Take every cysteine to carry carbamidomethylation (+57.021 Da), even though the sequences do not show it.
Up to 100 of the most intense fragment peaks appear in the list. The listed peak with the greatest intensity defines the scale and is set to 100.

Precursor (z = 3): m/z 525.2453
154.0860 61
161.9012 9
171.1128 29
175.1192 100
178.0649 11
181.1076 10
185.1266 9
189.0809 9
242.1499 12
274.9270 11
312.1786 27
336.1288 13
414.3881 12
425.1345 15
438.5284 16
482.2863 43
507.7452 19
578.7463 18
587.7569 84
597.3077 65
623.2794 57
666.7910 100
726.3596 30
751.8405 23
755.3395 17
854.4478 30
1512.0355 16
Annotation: 171.11: GL internal; 175.12: y1; 242.15: b3; 312.18: y2; 482.29: y4; 507.75: y8 2+; 578.75: y9-H2O 2+; 587.76: y9 2+; 597.31: y5; 623.28: y10 2+; 666.79: y11 2+; 726.36: y6; 751.84: y13 2+; 854.45: y7
Top hit: AGLSACCKEDAVHR (confidence 0.99)
Chemical formula: C62H104N22O22S2; Calculated mass: 1572.7137 Da; Backbone bonds with an ion: 11 of 13; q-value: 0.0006; Observed mass: 1572.714 Da; Residues whose order the peaks leave open: G2-L3, A11-V12

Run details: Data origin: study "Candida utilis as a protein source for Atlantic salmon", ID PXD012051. Origin (species): Salmo salar. Sample conditions: material: blood plasma. Protein cleavage by trypsin. MS used: Q Exactive.